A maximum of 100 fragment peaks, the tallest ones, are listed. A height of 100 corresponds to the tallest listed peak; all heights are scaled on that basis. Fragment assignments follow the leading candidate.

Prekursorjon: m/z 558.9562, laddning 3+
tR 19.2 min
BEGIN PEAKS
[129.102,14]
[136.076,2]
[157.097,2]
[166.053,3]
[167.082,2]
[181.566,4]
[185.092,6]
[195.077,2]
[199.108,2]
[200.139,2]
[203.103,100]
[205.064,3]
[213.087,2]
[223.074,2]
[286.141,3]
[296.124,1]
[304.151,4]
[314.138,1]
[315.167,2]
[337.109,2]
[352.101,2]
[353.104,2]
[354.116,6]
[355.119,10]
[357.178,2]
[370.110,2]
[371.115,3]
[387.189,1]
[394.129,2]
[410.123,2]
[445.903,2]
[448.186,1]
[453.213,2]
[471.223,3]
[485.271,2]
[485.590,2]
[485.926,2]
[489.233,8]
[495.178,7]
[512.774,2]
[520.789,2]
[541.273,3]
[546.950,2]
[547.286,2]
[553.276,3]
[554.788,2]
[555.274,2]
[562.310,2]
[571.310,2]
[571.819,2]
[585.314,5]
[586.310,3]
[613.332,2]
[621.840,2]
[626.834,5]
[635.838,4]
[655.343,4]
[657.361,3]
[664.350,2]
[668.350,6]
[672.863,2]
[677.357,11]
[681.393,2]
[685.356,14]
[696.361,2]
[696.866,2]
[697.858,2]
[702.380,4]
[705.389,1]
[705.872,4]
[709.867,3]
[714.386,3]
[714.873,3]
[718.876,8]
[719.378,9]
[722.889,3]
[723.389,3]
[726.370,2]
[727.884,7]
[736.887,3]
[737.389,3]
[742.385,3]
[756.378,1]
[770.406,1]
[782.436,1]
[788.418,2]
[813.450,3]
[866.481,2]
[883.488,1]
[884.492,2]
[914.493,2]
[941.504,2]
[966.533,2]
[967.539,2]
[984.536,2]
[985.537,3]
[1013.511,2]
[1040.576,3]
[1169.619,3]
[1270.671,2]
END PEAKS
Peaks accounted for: GV-CO internal at 129.10, GV internal at 157.10, y2-H2O at 185.09, TP internal at 199.11, b2 at 200.14, y2 at 203.10, y3-H2O at 286.14, y3 at 304.15, b3 at 315.17, AGVE internal at 357.18, y4-H2O at 387.19, b5-H2O at 471.22, b5 at 489.23, b11^2+ at 520.79, b12^2+ at 585.31, b13-H2O^2+ at 626.83, b13^2+ at 635.84, a7 at 657.36, b14-H2O^2+ at 677.36, b7 at 685.36, b15-H2O^2+ at 727.88, b15^2+ at 736.89, b15^2+ M+1 at 737.39, b8 at 813.45, b9-H2O at 866.48, b9 at 884.49, b10 at 941.50, b11 at 1040.58, b12 at 1169.62, b13 at 1270.67
ID: KADSSPVKAGVETTTPS (confidence 0.99)
Theoretical neutral mass: 1673.8472 Da; Error: -0.3 ppm; Matched intensity: 54%; Cleavage: one end was not made by the enzyme; Residues whose order the peaks leave open: K1-A2, P6-V7, P16-S17

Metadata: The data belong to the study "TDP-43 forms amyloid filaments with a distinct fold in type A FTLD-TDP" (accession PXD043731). Sample source (organism): Homo sapiens. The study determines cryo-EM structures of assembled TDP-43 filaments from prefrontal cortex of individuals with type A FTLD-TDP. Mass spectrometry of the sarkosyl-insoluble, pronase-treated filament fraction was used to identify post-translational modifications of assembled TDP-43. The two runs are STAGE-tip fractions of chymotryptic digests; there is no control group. Sarkosyl-insoluble, pronase-treated TDP-43 filaments dissolved in HFIP, reduced, alkylated, chymotrypsin-digested, STAGE-tip fractionated; nanoLC C18 (HSS T3) on Orbitrap Eclipse, DDA HCD MS2. Digestion was done with chymotrypsin. Fragment spectra were generated by HCD and measured on Orbitrap Eclipse.